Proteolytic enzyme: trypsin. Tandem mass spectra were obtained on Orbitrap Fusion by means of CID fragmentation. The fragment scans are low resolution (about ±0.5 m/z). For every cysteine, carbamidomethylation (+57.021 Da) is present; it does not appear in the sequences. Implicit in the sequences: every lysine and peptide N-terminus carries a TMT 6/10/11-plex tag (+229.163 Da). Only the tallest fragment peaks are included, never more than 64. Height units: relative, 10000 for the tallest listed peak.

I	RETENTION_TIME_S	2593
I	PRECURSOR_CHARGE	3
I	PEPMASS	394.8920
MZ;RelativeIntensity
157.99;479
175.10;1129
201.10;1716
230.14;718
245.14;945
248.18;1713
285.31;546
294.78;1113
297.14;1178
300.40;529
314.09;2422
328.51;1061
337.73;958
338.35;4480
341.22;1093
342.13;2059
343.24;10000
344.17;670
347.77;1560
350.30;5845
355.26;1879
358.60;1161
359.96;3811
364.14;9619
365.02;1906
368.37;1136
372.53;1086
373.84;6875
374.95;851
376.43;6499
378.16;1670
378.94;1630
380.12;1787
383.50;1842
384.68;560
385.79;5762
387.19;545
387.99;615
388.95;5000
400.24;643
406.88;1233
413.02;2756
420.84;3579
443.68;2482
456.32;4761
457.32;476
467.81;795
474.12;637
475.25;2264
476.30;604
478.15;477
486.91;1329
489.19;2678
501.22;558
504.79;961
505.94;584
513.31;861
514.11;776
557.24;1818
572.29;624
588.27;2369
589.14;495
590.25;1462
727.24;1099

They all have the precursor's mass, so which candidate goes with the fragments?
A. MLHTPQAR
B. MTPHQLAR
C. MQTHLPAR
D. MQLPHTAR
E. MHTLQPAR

C: MQTHLPAR.

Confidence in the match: 98%
Peak assignments:
| m/z | ion |
|---|---|
| 175.10 | y1 |
| 297.14 | y5++ |
| 343.24 | y3 |
| 347.77 | y6++ |
| 364.14 | b4++ |
| 388.95 | prec-H2O+++ |
| 420.84 | b5++ |
| 456.32 | y4 |
| 457.32 | y4 13C |
| 489.19 | b2 |
| 504.79 | b7++ |
| 572.29 | b3-H2O |
| 590.25 | b3 |
| 727.24 | b4 |